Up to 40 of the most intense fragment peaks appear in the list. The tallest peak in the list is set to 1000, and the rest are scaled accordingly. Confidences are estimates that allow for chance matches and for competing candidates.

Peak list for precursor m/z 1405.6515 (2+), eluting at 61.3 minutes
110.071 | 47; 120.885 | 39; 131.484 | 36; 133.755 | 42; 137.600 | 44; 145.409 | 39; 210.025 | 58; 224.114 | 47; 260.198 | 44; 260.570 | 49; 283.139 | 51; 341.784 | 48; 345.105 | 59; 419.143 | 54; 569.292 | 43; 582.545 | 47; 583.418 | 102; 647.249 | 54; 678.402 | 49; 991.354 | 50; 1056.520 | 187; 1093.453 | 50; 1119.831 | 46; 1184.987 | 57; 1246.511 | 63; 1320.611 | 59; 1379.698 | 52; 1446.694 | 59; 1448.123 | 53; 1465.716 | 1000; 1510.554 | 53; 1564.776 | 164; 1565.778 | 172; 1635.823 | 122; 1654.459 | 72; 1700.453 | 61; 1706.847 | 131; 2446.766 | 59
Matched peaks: 260.198 -> y2 +IK | 583.418 -> y5 +PLL | 1465.716 -> y13 | 1564.776 -> y14 +V | 1635.823 -> y15 +A | 1706.847 -> y16 +A | 419.143 -> b4 | 647.249 -> b6 +VE | 991.354 -> b9 +NDD | 1246.511 -> b12 +LAA | 345.105 -> internal-NDD | 1565.778 -> y14 isotope
Candidate: SDESVENDDLAAVPSC[+57.0215]C[+57.0215]GFSSPLLIK
ID confidence: 90%
Other contenders: none
Elemental formula: C118H188N30O45S2
Bond coverage: 9 of 25
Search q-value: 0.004
Observed mass: 2809.288 Da
Residues whose order the peaks leave open: S1-S4, V5-E6, N7-D9, P14-S21, P22-L24, I25-K26

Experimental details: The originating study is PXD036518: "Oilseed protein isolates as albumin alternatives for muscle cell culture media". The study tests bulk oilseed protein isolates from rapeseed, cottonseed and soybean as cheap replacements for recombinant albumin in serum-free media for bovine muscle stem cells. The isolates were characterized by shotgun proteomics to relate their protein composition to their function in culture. Alkaline extraction (pH 12.5), acid precipitation (pH 4.5), resolubilization at pH 7.2, 3 kDa ultrafiltration; DTT/IAA, S-trap trypsin digestion; nanoLC C18 100-min gradient, Orbitrap Exploris 480 DDA. Sample details: organism: Brassica napus; material: rapeseed protein isolate; extract: alkaline extraction, acid precipitation, soluble at pH 7.2, ultrafiltration 3 kDa. Protease: trypsin. For these measurements the instrument was Orbitrap Exploris 480 and fragmentation was done by HCD.